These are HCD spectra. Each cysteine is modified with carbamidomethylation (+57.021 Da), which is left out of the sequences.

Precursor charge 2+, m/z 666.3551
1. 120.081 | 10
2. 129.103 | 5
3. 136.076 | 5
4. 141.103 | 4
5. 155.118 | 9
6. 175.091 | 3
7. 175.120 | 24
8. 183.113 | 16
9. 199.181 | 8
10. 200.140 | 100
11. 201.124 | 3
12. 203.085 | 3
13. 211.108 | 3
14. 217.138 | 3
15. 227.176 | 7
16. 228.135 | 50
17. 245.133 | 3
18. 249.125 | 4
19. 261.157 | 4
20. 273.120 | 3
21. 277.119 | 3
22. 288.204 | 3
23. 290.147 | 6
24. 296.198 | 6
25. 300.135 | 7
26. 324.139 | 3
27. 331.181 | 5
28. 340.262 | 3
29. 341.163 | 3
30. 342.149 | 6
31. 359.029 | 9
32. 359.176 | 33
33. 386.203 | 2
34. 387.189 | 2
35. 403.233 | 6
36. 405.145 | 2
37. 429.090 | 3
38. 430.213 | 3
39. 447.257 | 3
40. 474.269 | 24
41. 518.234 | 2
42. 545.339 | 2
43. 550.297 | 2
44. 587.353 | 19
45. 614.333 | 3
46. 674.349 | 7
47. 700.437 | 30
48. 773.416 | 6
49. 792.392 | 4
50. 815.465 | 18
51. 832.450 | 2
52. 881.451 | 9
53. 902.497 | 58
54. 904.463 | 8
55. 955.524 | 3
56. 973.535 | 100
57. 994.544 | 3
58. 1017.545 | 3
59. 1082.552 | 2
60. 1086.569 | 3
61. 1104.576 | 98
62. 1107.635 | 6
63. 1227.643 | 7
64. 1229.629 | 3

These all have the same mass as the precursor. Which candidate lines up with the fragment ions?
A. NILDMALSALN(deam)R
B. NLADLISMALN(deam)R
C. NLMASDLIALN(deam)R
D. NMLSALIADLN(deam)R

Best fit: C

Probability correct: 99%
Labelled peaks: 175.120 -> y1, 290.147 -> y2, 403.233 -> y3, 474.269 -> y4, 587.353 -> y5, 700.437 -> y6, 815.465 -> y7, 902.497 -> y8, 973.535 -> y9, 1104.576 -> y10, 228.135 -> b2, 359.176 -> b3, 430.213 -> b4, 273.120 -> y2-NH3, 386.203 -> y3-NH3, 955.524 -> y9-H2O, 1086.569 -> y10-H2O, 211.108 -> b2-NH3, 341.163 -> b3-H2O, 342.149 -> b3-NH3, 200.140 -> a2, 331.181 -> a3, 175.091 -> int MA-CO, 199.181 -> int LI-CO, 203.085 -> int MA, 217.138 -> int LM-CO, 227.176 -> int LI, 245.133 -> int LM, 387.189 -> int ASDL, 405.145 -> int MASD